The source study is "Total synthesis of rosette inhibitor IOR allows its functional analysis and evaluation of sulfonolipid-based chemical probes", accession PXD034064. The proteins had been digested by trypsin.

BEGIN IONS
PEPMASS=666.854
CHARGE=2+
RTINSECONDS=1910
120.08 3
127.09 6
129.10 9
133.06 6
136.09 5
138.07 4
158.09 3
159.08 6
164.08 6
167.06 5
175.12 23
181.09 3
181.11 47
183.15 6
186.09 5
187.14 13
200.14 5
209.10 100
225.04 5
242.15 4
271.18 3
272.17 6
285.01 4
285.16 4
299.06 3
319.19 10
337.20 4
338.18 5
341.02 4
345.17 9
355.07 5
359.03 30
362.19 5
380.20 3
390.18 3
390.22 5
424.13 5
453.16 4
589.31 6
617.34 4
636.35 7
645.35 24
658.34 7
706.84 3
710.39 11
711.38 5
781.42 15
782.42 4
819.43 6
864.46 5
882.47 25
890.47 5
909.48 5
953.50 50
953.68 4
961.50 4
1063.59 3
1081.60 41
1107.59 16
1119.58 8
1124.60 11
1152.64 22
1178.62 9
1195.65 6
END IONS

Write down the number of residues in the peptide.
Its length is 12 residues.

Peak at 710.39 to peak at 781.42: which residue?
Observed difference: 71.03. Matching residue: alanine (A). Residue mass: 71.04.

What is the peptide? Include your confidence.
HAK[+43.0058]ATASSTFLR (90%)

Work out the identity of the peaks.
120.08 = immonium F; 158.09 = y1-NH3; 159.08 = AS internal; 175.12 = y1; 181.11 = a2; 209.10 = b2; 271.18 = y2-NH3; 362.19 = b3-H2O; 380.20 = b3; 589.31 = y11-H2O²⁺; 658.34 = parent-NH3²⁺; 710.39 = y6; 781.42 = y7; 864.46 = y8-H2O; 882.47 = y8; 953.50 = y9; 1107.59 = y10-NH3; 1124.60 = y10; 1178.62 = y11-NH3; 1195.65 = y11

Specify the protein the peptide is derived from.
RCR-type E3 ubiquitin transferase (PTSG_11546, F2TVK2, Salpingoeca rosetta), residues 575 to 586.

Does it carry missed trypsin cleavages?
Count: 0.

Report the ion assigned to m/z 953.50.
You are looking at y9 at m/z 953.50, which corresponds to the last 9 residues (ATASSTFLR), charge 1+.

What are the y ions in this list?
y1, y6, y7, y8, y9, y10 and y11.